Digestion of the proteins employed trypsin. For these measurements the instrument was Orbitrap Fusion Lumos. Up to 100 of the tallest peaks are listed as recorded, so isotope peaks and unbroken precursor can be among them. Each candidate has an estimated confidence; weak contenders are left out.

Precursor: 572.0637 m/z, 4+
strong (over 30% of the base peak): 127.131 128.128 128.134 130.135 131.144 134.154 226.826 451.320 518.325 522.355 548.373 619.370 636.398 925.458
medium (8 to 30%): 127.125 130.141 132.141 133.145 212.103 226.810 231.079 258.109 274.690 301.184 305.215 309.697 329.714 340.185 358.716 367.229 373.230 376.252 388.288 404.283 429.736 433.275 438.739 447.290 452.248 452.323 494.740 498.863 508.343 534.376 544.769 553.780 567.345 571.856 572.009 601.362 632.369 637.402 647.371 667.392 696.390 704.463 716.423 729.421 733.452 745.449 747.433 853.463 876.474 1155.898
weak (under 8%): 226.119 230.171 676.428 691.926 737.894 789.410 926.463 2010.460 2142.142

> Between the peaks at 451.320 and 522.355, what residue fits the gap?
Observed difference: 71.035. Matching residue: alanine (A). Residue mass: 71.037.

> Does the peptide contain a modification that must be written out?
Yes, the peptide carries a TMTpro tag on the N-terminus, oxidation on M7 and a TMTpro tag on K16.

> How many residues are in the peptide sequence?
Its length is 16 residues.

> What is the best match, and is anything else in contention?
1. [+304.2071]-AAATQEM[+15.9949]TLVDTPNAK[+304.2071], 0.99

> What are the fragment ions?
127.125 (reporter ion); 127.131 (reporter ion); 128.128 (reporter ion); 128.134 (reporter ion); 130.135 (reporter ion); 130.141 (reporter ion); 131.144 (reporter ion); 132.141 (reporter ion); 133.145 (reporter ion); 134.154 (reporter ion); 212.103 (internal PN); 258.109 (internal QE); 305.215 (whole tag); 358.716 (y4-NH3²⁺); 367.229 (y4²⁺); 376.252 (b1); 447.290 (b2); 451.320 (y1); 452.323 (y1 13C); 518.325 (b3); 522.355 (y2); 601.362 (b4-H2O); 619.370 (b4); 636.398 (y3); 637.402 (y3 13C); 716.423 (y4-NH3); 729.421 (b5-H2O); 733.452 (y4); 747.433 (b5); 876.474 (b6)

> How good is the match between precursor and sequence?
Since the calculated m/z is 572.0630, the error works out to +1.2 ppm.

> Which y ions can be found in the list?
y1, y2, y3 and y4.